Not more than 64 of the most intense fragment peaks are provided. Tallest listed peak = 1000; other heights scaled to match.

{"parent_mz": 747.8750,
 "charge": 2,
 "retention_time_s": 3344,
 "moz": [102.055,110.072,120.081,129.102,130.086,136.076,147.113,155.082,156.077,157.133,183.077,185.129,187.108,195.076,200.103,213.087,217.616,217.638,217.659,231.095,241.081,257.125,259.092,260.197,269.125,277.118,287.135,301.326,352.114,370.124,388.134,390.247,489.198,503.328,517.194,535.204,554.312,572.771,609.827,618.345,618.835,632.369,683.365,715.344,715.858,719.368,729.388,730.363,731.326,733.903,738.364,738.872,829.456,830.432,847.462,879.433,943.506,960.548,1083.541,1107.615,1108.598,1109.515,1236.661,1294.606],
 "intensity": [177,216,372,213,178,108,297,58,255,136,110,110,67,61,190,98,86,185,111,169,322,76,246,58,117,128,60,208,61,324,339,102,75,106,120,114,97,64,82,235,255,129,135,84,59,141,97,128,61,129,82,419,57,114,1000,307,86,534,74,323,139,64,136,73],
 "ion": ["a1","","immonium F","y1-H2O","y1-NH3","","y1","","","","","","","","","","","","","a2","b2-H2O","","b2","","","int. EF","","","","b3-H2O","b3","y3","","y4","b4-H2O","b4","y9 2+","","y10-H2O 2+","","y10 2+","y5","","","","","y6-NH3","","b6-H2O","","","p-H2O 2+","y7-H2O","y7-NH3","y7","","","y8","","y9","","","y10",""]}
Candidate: EEEFLTNELSRK
Posterior probability: 0.99
Runners-up: none
Mods: none | Chemical formula: C64H103N17O24 | Monoisotopic mass: 1493.7362 Da | Share of listed intensity explained: 61% | Bonds covered: 8 of 11 | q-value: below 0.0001 | Order taken from the database: T6-N7, S10-R11

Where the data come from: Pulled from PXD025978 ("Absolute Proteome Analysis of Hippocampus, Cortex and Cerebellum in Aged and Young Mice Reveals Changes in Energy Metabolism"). Derived from Mus musculus. Sample conditions: strain: C57BL/10J; extract: SDS lysate, MED FASP LysC and trypsin digest. The protease here was trypsin. Fragmentation: HCD; instrument: Q Exactive HF.